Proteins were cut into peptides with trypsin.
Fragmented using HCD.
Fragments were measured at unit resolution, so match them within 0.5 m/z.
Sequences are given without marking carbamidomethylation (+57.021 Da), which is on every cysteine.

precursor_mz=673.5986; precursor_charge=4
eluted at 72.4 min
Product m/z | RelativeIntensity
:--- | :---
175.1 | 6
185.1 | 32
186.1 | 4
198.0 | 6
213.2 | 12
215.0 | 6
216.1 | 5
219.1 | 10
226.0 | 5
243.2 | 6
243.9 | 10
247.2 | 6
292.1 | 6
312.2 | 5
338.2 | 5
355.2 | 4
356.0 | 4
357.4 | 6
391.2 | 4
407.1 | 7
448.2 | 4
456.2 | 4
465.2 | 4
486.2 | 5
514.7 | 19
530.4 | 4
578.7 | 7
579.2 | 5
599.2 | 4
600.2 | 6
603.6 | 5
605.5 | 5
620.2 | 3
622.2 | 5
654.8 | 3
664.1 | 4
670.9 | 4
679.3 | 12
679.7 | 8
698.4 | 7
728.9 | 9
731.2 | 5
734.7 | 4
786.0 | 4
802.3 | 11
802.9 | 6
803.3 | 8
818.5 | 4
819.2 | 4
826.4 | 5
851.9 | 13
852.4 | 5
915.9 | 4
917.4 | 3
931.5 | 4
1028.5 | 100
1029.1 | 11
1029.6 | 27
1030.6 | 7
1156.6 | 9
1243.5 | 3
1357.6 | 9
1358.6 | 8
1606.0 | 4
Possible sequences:
- LVLENEYQVFVNSKPICQFAHR: firm, 99%
PTMs: only the fixed ones
Precursor neutral mass: 2690.365 Da
Specificity: one end was not made by the enzyme
Order not shown by the fragments: L1-V2, L3-E6, N12-S13, C17-Q18, F19-A20
Labelled peaks: 175.1 (y1), 185.1 (a2), 213.2 (b2), 312.2 (y2), 514.7 (y8++), 530.4 (y4), 679.3 (y11++), 698.4 (b6), 728.9 (y12++), 802.3 (y13++), 818.5 (y6), 851.9 (y14++), 915.9 (y15++), 931.5 (y7), 1028.5 (y8), 1156.6 (y9), 1357.6 (y11), 1358.6 (y11 M+1)